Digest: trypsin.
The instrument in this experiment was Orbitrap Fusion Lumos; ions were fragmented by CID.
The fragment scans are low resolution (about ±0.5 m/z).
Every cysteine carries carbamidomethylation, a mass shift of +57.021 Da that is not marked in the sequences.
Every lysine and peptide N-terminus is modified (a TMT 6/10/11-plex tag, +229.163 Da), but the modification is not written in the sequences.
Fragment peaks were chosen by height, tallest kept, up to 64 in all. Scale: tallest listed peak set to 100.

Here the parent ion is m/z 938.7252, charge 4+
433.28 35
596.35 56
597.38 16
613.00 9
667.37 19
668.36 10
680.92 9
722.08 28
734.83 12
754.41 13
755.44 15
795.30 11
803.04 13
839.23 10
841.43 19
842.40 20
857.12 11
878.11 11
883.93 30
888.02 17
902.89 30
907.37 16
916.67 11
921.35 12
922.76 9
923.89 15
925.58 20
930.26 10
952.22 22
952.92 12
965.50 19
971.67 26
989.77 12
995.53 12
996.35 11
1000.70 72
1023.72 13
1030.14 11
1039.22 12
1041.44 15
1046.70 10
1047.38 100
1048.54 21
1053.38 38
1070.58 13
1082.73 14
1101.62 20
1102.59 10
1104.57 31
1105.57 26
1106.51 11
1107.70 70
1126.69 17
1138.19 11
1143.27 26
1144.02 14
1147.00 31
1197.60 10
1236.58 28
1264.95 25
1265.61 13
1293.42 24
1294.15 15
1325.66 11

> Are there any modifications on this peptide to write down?
No modification to report.

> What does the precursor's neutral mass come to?
3750.872 Da, found by subtracting 1.00728 from the m/z and multiplying the difference by 4.

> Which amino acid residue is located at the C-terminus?
K, that is, lysine.

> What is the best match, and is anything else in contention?
LQNYGELGPGTTGASSSGAGLHWGGPTQSSAYGK
Est. probability: 0.99

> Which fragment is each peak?
433.28 y2+; 596.35 y3+; 597.38 y3+ isotope; 613.00 y10++; 667.37 y4+; 668.36 y4+ isotope; 754.41 y5+; 803.04 y13++; 841.43 y6+; 888.02 y15++; 902.89 y27+++; 925.58 b17++; 952.22 y17++; 995.53 y18++; 1039.22 y19++; 1070.58 y8+; 1082.73 y20++; 1104.57 b8+; 1105.57 b8+ isotope; 1143.27 b22++; 1147.00 y22++; 1236.58 b23++; 1264.95 b24++; 1293.42 b25++

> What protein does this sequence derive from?
Cyclin-dependent kinase 12 (CDK12, Q9NYV4), residues 1437 to 1470.

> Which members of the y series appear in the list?
y2, y3, y4, y5, y6, y8, y10, y13, y15, y17, y18, y19, y20, y22 and y27.

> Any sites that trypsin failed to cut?
No.